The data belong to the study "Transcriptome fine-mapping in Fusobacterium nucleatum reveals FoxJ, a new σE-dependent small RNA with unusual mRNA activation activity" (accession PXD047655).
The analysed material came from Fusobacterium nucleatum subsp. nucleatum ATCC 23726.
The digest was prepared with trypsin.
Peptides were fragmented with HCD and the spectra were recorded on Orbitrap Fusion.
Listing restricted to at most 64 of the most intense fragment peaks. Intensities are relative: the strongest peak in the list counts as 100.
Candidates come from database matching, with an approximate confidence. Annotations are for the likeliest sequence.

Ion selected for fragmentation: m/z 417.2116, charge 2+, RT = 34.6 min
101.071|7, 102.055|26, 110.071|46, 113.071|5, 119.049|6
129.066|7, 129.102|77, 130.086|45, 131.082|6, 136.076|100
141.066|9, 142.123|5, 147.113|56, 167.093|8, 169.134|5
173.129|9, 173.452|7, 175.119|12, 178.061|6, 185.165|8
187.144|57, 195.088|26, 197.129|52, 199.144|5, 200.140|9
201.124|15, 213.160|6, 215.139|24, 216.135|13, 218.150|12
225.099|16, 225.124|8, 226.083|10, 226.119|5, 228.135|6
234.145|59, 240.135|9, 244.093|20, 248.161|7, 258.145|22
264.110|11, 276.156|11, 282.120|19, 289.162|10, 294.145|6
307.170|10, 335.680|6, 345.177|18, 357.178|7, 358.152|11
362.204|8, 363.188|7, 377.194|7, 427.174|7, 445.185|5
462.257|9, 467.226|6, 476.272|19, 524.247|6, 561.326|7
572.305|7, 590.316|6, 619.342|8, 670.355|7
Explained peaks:
| m/z | ion |
|---|---|
| 102.055 | Imm-E |
| 110.071 | Imm-H |
| 129.102 | y_1-H2O |
| 130.086 | y_1-NH3 |
| 136.076 | Imm-Y |
| 147.113 | y_1 |
| 258.145 | y_2-H2O |
| 264.110 | internal GHS-H2O |
| 276.156 | y_2 |
| 282.120 | internal GHS |
| 307.170 | y_5++ |
| 335.680 | y_6++ |
| 358.152 | b_3 |
| 427.174 | b_4-H2O |
| 445.185 | b_4 |
| 467.226 | internal HSLE |
| 476.272 | y_4 |
| 670.355 | y_6 |
Possible identities:
1. YGHSLEK (prob. 99%)
Chemical formula: C37H56N10O12 | Precursor mass error: +0.9 ppm | Bond coverage: 6 of 6 | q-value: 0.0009 | Taxon: Fusobacterium nucleatum | Order not shown by the fragments: none